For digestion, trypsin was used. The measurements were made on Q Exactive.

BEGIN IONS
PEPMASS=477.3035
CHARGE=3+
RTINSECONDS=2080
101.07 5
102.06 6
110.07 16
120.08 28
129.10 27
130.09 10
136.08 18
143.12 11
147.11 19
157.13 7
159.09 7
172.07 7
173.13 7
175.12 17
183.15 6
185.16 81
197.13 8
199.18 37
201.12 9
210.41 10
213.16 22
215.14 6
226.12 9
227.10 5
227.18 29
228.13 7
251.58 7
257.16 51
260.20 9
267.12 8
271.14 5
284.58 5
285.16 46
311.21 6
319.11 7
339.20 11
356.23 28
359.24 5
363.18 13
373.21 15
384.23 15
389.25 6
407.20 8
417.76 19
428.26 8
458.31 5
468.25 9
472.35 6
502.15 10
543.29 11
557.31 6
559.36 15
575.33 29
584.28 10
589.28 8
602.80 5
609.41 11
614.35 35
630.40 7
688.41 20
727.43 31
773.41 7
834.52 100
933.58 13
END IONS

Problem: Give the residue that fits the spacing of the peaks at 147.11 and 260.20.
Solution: Gap 113.09: leucine or isoleucine (L/I), residue mass 113.08.

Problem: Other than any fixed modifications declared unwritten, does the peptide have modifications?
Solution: No modifications to list.

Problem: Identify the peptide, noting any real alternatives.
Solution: IVGGGLVPQHIVLK 99%

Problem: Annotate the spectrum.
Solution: 101.07 imm Q, 110.07 imm H, 129.10 y1-H2O, 130.09 y1-NH3, 147.11 y1, 172.07 GGG internal, 185.16 a2, 213.16 b2, 228.13 GGL internal, 260.20 y2, 271.14 VGGG internal, 285.16 GGGL internal, 356.23 a5, 363.18 PQH internal, 384.23 b5, 417.76 y7²⁺, 472.35 y4, 575.33 PQHIV internal, 609.41 y5, 688.41 PQHIVL internal, 834.52 y7, 933.58 y8

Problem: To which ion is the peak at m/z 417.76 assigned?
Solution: Peak at m/z 417.76, assigned y7²⁺: the last 7 residues (PQHIVLK), charge 2+.

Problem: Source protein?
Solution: Putative GCN1 (TGGT1_231480, S7WJ42), residues 1350 to 1363.